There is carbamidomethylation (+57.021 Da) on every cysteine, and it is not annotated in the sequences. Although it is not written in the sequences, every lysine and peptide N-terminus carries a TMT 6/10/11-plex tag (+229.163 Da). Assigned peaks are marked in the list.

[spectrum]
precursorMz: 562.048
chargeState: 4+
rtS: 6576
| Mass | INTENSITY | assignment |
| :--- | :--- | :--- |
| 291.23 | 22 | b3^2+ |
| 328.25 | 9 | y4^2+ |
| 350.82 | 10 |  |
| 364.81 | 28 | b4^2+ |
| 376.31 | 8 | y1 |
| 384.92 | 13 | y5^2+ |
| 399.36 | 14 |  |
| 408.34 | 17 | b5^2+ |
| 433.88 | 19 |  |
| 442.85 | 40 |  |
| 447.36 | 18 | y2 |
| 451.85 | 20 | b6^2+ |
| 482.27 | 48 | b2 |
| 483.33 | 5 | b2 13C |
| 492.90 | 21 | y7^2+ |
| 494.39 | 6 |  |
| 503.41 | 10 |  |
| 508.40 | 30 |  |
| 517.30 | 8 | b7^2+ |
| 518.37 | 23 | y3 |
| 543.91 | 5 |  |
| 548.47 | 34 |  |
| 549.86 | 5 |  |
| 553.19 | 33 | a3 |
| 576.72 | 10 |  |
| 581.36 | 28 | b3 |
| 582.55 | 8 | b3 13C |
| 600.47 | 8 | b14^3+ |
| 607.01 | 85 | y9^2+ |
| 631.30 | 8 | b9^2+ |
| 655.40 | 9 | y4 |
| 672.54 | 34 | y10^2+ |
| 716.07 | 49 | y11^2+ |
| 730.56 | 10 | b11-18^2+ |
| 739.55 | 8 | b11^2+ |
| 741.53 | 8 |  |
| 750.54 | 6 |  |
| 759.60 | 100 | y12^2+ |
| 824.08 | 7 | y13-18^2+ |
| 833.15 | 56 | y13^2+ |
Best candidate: DHVFSSMVESELHAAK (very strong, 99%)
Calculated mass: 2244.1614 Da | Intensity explained: 78% | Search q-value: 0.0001 | From protein: Activating signal cointegrator 1 complex subunit 3 (ASCC3, Q8N3C0) | Species: Homo sapiens | Order taken from the database: D1-H2, V8-E9, S10-E11

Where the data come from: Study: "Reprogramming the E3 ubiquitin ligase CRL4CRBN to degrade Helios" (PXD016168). Organism: Homo sapiens. The sample: run type: fraction series; strain: Jurkat; material: cells; health: T-cell acute lymphoblastic leukemia cell line; time: 4 hours; tmt channels: vehicle (DMSO) x3, ALV1 1 µM, ALV2 1 µM; fraction: 8. Enzyme used for proteolysis: trypsin. Note that the data were acquired on Orbitrap Fusion Lumos with CID fragmentation. Expect fragment mass errors of up to 0.5 m/z.